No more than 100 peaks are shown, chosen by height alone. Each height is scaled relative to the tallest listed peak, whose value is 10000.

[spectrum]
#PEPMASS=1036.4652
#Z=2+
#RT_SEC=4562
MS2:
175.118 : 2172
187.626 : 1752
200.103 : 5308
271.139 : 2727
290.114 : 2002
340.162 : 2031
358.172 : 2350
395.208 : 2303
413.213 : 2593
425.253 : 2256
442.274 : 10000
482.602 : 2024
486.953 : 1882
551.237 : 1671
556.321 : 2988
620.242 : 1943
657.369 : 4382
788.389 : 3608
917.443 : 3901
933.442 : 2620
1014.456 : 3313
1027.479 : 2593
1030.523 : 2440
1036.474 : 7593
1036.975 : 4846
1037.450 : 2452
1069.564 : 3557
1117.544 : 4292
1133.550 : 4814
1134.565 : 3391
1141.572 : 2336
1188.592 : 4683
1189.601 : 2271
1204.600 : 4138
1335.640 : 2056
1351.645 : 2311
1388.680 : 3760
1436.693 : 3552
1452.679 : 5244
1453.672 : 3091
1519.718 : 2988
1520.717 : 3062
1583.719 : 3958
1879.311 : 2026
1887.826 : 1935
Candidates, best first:
  AQASMMTM[+15.9949]ASLEM[+15.9949]TNPAVR	moderate, 80%
  AQASMM[+15.9949]TMASLEM[+15.9949]TNPAVR	very weak, 20%
Taxon: Bacillus atrophaeus
Measured neutral mass: 2070.916 Da
Labelled peaks for the leading candidate: {"175.118": "y1+", "200.103": "b2+", "271.139": "b3+", "290.114": "int(ASM)", "340.162": "b4-H2O+", "358.172": "b4+", "425.253": "y4-NH3+", "442.274": "y4+", "556.321": "y5+", "620.242": "b6+", "657.369": "y6+", "933.442": "y8+", "1027.479": "parent-H2O++", "1069.564": "y10-CH4SO+", "1133.550": "y10+", "1204.600": "y11+", "1351.645": "y12+", "1388.680": "y13-CH4SO+", "1452.679": "y13+", "1453.672": "y13+ M+1", "1519.718": "y14-CH4SO+", "1520.717": "y14-CH4SO+ M+1", "1583.719": "y14+"}

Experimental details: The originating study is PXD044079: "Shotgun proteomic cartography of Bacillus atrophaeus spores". The sample material stems from Bacillus atrophaeus ATCC 9372. Experimental condition: strain: ATCC 9372; material: spores; extract: SDS-PAGE single band, trypsin digest. Digested with trypsin. The instrument in this experiment was Q Exactive HF.